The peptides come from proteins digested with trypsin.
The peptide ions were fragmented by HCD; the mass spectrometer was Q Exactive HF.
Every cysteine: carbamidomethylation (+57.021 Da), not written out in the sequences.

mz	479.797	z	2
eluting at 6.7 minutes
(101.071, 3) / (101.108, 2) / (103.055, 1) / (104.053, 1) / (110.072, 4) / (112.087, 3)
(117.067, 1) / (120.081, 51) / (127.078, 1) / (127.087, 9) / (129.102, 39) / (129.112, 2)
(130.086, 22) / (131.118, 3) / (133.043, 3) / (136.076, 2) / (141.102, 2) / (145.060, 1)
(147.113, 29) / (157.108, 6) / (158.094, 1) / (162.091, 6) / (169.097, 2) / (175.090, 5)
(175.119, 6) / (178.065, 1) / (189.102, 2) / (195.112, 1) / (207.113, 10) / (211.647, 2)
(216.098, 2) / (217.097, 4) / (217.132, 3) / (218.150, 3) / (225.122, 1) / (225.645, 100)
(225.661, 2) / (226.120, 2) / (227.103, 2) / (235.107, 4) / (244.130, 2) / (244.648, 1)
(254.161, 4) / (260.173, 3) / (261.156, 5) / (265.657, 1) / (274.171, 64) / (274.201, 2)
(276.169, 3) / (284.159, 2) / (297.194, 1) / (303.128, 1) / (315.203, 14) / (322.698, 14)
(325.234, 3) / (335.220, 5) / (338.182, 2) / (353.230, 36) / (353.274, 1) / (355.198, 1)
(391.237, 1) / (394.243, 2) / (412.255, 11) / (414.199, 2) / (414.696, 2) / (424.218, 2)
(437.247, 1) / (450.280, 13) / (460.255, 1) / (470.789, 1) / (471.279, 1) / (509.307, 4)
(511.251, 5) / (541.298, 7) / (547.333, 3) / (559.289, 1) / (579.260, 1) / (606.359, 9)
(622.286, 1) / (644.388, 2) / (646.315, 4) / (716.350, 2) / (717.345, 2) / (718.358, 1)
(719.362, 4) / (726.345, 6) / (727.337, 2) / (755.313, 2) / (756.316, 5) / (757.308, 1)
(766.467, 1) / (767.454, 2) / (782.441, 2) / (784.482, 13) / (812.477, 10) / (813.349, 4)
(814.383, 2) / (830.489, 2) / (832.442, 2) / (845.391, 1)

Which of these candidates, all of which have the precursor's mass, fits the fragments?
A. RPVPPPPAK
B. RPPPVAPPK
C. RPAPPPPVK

Candidate A: RPVPPPPAK. Matched b and y ions per candidate: 15 for A, 6 for B and 3 for C.

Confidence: 99%
Labelled peaks:
225.645,b4++
274.171,b5++
129.102,y1-H2O
353.230,b3
147.113,y1
130.086,y1-NH3
322.698,b6++
315.203,y3
784.482,a8
450.280,b4
412.255,y4
812.477,b8
606.359,y6
335.220,b3-H2O
509.307,y5
254.161,b2
547.333,b5
112.087,R-NH3 immonium
217.132,b4-NH3++
218.150,y2
325.234,a3
169.097,int. PA
644.388,b6
394.243,y4-H2O
129.112,a1
101.108,K immonium
141.102,int. PA-CO
265.657,b5-NH3++
471.279,p-NH3++
470.789,p-H2O++
195.112,int. PP
297.194,y3-H2O
460.255,int. PPPPA